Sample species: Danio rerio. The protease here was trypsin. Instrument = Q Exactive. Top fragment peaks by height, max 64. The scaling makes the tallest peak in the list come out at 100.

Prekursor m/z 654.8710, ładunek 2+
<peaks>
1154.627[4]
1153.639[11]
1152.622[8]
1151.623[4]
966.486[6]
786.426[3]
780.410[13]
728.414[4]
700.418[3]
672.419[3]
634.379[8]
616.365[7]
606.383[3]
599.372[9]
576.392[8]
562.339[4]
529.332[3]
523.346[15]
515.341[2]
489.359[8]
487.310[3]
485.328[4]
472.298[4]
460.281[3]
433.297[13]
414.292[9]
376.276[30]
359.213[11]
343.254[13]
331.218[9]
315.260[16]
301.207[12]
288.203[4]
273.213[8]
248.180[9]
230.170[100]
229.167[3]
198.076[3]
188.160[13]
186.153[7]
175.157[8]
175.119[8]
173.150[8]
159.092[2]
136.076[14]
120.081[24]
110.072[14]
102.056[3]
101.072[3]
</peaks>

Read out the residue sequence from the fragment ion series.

A neutral mass of 1307.727 Da follows from the precursor at m/z 654.8710 with charge 2+.

Reading the y ions from the C-terminus, with water plus a proton (19.018) as the start:
y1 376.276: +357.258 = K(+229.16)
y2 433.297: +57.021 = G
y3 562.339: +129.042 = E
y5 780.410: +218.071 = tentatively A + M(+15.99), or M + S, order unknown
y6 966.486: +186.076 = W
Remainder from the last y ion to MH+: 342.25 = L/I with the terminal +229.16

The b-ion series, read from the N-terminus, with a start of 1.007 (one proton):
b1 343.254: +342.247 = L/I with the terminal +229.16
b2 529.332: +186.078 = W
b3 616.365: +87.033 = S

From b 616.365, y 562.339 and the neutral mass: 131.04 = M

The matching sequence is [TMT6plex]-IWSMEGK[TMT6plex], which has a calculated mass of 1307.731 Da. Caveat: nothing in these steps tells L from I.

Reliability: 99%
Assigned peaks: 102.056 Imm-E, 159.092 Imm-W, 230.170 cleaved tag, 315.260 a(1), 343.254 b(1), 376.276 y(1), 433.297 y(2), 529.332 b(2), 562.339 y(3), 616.365 b(3), 780.410 y(5), 966.486 y(6)